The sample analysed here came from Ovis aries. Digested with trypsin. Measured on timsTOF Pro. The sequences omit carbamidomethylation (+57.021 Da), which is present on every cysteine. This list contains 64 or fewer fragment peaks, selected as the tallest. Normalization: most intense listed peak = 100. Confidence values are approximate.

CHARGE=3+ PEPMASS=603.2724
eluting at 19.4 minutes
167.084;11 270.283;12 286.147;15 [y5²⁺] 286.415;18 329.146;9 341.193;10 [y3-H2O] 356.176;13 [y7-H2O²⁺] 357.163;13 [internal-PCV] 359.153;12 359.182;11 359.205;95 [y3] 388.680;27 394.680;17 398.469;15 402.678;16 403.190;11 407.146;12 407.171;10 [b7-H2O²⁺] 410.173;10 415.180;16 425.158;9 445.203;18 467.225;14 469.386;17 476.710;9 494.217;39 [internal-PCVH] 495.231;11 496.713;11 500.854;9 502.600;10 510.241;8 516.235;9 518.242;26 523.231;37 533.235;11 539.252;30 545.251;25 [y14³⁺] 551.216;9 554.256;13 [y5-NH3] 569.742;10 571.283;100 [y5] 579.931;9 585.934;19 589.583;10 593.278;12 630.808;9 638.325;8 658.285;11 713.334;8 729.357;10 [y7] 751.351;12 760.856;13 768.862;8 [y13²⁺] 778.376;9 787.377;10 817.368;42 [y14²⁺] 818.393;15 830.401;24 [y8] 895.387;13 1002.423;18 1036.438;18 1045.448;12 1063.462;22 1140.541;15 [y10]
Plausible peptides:
#1 SSPCVHYFTGTPDPSR | strong, 90%
Modifications: only the fixed ones | Formula: C78H114N22O26S | Calculated mass: 1806.7995 Da | Precursor mass error: -2.3 ppm | Bond coverage: 7 of 15